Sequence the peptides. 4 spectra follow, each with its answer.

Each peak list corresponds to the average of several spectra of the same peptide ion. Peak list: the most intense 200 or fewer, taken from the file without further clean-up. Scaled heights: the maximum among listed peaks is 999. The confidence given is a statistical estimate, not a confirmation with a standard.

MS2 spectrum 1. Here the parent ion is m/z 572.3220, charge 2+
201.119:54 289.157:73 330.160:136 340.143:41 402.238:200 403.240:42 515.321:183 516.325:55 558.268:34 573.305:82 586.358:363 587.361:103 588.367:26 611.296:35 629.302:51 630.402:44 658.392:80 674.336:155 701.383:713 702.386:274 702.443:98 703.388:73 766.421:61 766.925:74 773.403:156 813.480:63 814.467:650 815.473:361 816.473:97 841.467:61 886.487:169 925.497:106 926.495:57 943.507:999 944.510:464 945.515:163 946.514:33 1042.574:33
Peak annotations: 289.157: y3 +GGR | 402.238: y4 +L | 515.321: y5 +I | 586.358: y6 +A | 701.383: y7 +D | 814.467: y8 +L | 943.507: y9 +E | 1042.574: y10 +V | 201.119: b2 +TV | 330.160: b3 +E | 558.268: b5 +LD | 629.302: b6 +A | 925.497: y9-H2O | 611.296: b6-H2O | 403.240: y4+i | 516.325: y5+i | 587.361: y6+i | 588.367: y6+2i | 702.386: y7+i | 703.388: y7+2i | 815.473: y8+i | 816.473: y8+2i | 926.495: y9-H2O+i | 944.510: y9+i | 945.515: y9+2i | 946.514: y9+3i
First choice: TVELDAILGGR - firm
PTMs: none
Elemental formula: C49H86N14O17
Intensity explained: 83%

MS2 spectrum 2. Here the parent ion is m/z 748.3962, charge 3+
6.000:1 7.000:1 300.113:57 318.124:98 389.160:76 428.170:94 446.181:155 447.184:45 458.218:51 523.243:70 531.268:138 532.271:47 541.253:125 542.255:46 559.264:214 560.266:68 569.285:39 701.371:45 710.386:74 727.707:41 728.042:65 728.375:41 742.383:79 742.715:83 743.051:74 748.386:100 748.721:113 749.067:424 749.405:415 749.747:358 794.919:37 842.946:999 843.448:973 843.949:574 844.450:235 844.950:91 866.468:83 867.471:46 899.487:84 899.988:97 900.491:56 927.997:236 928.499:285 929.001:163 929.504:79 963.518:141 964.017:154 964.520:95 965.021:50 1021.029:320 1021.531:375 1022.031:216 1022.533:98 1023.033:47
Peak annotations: 710.386: y6 | 866.468: y8 +GV | 701.371: y13(2+) | 842.946: y16(2+) +PSV | 899.487: y17(2+) +I | 927.997: y18(2+) +G | 963.518: y19(2+) +A | 1021.029: y20(2+) +D | 318.124: b3 +TTD | 389.160: b4 +A | 446.181: b5 +G | 559.264: b6 +I | 300.113: b3-H2O | 428.170: b5-H2O | 541.253: b6-H2O | 531.268: a6 | 742.383: precursor-H2O(3+) | 748.386: precursor(3+) | 569.285: internal-PSVVAD | 447.184: b5+i | 532.271: a6+i | 542.255: b6-H2O+i | 560.266: b6+i | 742.715: precursor-H2O(3+)+i | 743.051: precursor-H2O(3+)+2i | 748.721: precursor(3+)+i | 843.448: y16(2+)+i | 843.949: y16(2+)+2i | 844.450: y16(2+)+3i | 867.471: y8+i | 899.988: y17(2+)+i | 900.491: y17(2+)+2i | 928.499: y18(2+)+i | 929.001: y18(2+)+2i | 929.504: y18(2+)+3i | 964.017: y19(2+)+i | 964.520: y19(2+)+2i | 965.021: y19(2+)+3i | 1021.531: y20(2+)+i | 1022.031: y20(2+)+2i | 1022.533: y20(2+)+3i
First choice: TTDAGIPSVVADHIGVYLGVMK - good
PTMs: none
Elemental formula: C100H163N25O31S
Intensity explained: 81%

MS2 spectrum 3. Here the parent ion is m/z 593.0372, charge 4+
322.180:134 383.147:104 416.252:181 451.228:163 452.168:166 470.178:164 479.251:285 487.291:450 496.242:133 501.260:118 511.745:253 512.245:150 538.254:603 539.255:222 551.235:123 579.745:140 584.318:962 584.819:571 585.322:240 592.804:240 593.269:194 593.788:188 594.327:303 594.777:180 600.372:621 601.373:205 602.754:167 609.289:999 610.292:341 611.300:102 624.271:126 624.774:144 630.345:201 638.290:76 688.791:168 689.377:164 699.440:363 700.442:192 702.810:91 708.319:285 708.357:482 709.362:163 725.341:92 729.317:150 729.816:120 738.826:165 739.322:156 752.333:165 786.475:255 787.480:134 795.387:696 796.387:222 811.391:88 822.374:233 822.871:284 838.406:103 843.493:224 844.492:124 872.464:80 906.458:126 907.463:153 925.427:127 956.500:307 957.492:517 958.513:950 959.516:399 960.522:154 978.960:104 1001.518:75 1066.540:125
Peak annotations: 322.180: y2 +FR | 451.228: y3 +E | 538.254: y4 +S | 609.289: y5 +A | 708.357: y6 +V | 795.387: y7 +S | 1066.540: y10 +TAV | 602.754: b11(2+) | 702.810: b13(2+) +VT | 729.317: b14-H2O(2+) | 822.374: b16-H2O(2+) | 822.871: b16-NH3(2+) | 539.255: y4+i | 610.292: y5+i | 611.300: y5+2i | 709.362: y6+i | 729.816: b14-H2O(2+)+i | 796.387: y7+i
First choice: VEGQGESWHGHVTAVSVASEFR - good
PTMs: none
Elemental formula: C103H153N31O34
Intensity explained: 30%

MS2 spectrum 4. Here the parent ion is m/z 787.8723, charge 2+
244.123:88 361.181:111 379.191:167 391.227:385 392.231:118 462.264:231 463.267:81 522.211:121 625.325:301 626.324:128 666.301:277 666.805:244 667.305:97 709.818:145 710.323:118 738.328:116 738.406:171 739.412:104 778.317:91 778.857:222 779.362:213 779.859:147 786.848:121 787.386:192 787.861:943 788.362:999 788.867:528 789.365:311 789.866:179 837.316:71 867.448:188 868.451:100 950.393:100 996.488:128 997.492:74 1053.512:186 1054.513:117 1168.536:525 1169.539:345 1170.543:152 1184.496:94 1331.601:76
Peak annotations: 391.227: y3 +PFK | 462.264: y4 +A | 625.325: y5 +Y | 738.406: y6 +I | 867.448: y7 +E | 996.488: y8 +E | 1053.512: y9 +G | 1168.536: y10 +N(deam) | 1331.601: y11 +Y | 666.301: y11(2+) | 709.818: y12(2+) +S | 738.328: y13(2+) +G | 244.123: b3 +VGS | 522.211: b5 +YN(deam) | 837.316: b8 +GEE | 950.393: b9 +I | 1184.496: b11 +YA | 778.857: precursor-H2O(2+) | 787.861: precursor(2+) | 392.231: y3+i | 463.267: y4+i | 626.324: y5+i | 666.805: y11(2+)+i | 667.305: y11(2+)+2i | 710.323: y12(2+)+i | 739.412: y6+i | 779.362: precursor-H2O(2+)+i | 779.859: precursor-H2O(2+)+2i | 788.362: precursor(2+)+i | 788.867: precursor(2+)+2i | 789.365: precursor(2+)+3i | 868.451: y7+i | 997.492: y8+i | 1054.513: y9+i | 1169.539: y10+i | 1170.543: y10+2i
First choice: VGSYN(deam)GEEIYAPFK - firm
PTMs: deamidation on N5
Elemental formula: C73H103N15O24
Intensity explained: 91%

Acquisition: In terms of species, the sample is from Zea mays. Frag. method: CID.